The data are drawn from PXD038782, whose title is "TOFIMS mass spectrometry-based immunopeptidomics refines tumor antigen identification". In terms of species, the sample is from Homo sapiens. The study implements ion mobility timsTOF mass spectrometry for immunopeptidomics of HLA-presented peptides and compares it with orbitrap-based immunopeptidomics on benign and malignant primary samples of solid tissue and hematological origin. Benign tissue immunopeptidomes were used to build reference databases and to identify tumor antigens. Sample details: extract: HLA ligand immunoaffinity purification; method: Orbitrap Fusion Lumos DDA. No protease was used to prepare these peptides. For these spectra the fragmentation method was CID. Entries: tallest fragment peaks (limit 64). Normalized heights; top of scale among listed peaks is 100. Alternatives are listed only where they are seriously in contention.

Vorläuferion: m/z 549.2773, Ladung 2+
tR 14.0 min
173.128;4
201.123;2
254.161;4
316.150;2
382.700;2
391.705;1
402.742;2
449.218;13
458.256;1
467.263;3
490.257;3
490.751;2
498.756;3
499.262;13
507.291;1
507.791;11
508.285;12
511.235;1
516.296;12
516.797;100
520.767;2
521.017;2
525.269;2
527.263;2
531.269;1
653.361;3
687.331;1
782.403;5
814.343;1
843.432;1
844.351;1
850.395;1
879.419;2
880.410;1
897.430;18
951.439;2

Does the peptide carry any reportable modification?
No.

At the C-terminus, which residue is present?
Residue: lysine (K).

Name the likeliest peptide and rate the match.
TVDEKNYTK
Match confidence: near certain

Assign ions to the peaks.
173.128 (a2), 201.123 (b2), 316.150 (b3), 382.700 (y6-H2O++), 391.705 (y6++), 449.218 (y7++), 498.756 (y8++), 525.269 (y4), 653.361 (y5), 687.331 (b6), 782.403 (y6), 850.395 (b7), 879.419 (y7-H2O), 880.410 (y7-NH3), 897.430 (y7), 951.439 (b8)

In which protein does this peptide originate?
Acireductone dioxygenase (ADI1, Q9BV57), residues 136 to 144.

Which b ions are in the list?
b2, b3, b6, b7 and b8.

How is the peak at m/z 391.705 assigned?
m/z 391.705 is identified as y6++, representing the last 6 residues (EKNYTK), charge 2+.